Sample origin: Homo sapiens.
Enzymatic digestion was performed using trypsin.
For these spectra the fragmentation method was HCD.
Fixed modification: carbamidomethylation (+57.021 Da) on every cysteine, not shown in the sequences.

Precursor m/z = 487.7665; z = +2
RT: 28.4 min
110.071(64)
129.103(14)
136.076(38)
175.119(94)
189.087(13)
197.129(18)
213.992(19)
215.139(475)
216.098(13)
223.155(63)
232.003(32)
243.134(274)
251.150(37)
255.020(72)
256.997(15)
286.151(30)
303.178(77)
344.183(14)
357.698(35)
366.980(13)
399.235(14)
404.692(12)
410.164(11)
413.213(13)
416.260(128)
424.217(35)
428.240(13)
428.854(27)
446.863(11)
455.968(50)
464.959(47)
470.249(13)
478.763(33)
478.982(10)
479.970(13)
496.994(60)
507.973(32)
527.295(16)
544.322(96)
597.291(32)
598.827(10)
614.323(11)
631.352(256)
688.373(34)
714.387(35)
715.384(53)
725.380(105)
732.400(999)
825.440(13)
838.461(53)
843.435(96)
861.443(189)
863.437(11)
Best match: LQ[Deamidated]TSQLQR
Reliability: confident, 99%
Modifications: deamidation on Q2 | Molecular formula: C40H71N13O15 | Mass error: -0.8 ppm | Explained intensity: 74% | Protein: Trafficking protein particle complex subunit 13 (TRAPPC13, A5PLN9) | Position in protein: 291-298 | Neutral mass: 973.518 Da | Stretches of unproven order: none
Interpreted peaks: 175.119 y1; 189.087 int. TS; 215.139 a2; 216.098 int. SQ; 243.134 b2; 286.151 y2-NH3; 303.178 y2; 344.183 b3; 357.698 y6-H2O^2+; 399.235 y3-NH3; 416.260 y3; 478.763 parent-H2O^2+; 527.295 y4-NH3; 544.322 y4; 614.323 y5-NH3; 631.352 y5; 714.387 y6-H2O; 732.400 y6; 843.435 y7-H2O; 861.443 y7